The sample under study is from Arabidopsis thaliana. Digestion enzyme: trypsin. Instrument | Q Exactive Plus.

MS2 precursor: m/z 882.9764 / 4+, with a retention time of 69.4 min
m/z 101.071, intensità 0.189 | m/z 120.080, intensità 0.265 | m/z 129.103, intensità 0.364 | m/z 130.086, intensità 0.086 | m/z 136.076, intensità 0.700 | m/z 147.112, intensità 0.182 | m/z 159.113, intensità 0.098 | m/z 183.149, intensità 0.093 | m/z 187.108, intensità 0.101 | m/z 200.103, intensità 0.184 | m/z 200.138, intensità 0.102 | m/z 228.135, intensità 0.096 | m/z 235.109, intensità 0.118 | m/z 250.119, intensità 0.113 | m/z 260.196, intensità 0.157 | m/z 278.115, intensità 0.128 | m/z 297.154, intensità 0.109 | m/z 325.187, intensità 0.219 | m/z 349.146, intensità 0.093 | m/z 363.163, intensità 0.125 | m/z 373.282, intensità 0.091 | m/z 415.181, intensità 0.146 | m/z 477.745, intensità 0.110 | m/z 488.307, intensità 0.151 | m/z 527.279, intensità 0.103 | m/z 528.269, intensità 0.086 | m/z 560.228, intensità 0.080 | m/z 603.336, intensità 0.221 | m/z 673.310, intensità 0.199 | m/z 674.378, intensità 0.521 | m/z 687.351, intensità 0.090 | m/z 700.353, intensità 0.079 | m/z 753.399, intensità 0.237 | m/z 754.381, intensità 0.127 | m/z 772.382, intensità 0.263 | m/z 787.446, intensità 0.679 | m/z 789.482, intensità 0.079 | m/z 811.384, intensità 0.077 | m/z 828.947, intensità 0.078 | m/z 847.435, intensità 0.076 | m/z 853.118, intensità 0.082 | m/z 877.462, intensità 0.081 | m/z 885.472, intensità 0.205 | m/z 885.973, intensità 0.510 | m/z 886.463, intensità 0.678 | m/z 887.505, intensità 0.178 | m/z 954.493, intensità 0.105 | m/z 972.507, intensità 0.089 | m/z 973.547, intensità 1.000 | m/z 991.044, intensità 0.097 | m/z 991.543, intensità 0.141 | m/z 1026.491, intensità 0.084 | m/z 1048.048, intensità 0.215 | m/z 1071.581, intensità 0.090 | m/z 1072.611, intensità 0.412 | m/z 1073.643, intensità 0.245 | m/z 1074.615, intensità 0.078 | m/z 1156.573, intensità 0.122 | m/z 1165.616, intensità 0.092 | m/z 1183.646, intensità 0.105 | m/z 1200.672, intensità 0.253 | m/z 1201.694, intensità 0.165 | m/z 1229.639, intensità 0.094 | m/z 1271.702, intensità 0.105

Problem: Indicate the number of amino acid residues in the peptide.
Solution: The peptide is 32 residues long.

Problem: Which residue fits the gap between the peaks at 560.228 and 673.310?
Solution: The separation is 113.082, consistent with leucine or isoleucine (L/I) at residue mass 113.084.

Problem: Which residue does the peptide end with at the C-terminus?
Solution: Lysine (K).

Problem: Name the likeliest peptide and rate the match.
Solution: DSKNDIVLSVTELNKNPLNYAQVSVLADDILK
P(correct): 0.99

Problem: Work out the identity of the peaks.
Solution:
  101.071 imm Q
  129.103 y(1)-H2O
  130.086 y(1)-NH3
  136.076 imm Y
  147.112 y(1)
  159.113 int(SV-CO)
  187.108 int(SV)
  200.103 int(AQ)
  200.138 int(LN-CO)
  228.135 int(LN)
  235.109 int(YA)
  250.119 int(NY-CO)
  260.196 y(2)
  278.115 int(NY)
  325.187 int(NPL)
  363.163 int(YAQ)
  373.282 y(3)
  415.181 int(LADD)
  477.745 b(9)-H2O^2+
  488.307 y(4)
  527.279 b(10)-H2O^2+
  560.228 b(5)
  603.336 y(5)
  673.310 b(6)
  674.378 y(6)
  753.399 b(20)^3+
  754.381 b(7)-H2O
  772.382 b(7)
  787.446 y(7)
  828.947 b(15)^2+
  853.118 y(23)^3+
  877.462 b(16)-NH3^2+
  885.472 b(8)
  885.973 b(16)^2+
  954.493 b(9)-H2O
  972.507 b(9)
  973.547 y(9)
  991.044 b(18)^2+
  991.543 b(18)^2+ isotope
  1048.048 b(19)^2+
  1071.581 b(10)
  1072.611 y(10)
  1156.573 b(21)-NH3^2+
  1183.646 y(11)-NH3
  1200.672 y(11)
  1229.639 y(22)^2+
  1271.702 y(12)

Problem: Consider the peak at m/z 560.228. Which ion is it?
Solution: The m/z 560.228 peak is b(5), meaning the first 5 residues (DSKND), charge 1+.

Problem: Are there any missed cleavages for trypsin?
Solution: 2 skipped, after K3 and K15.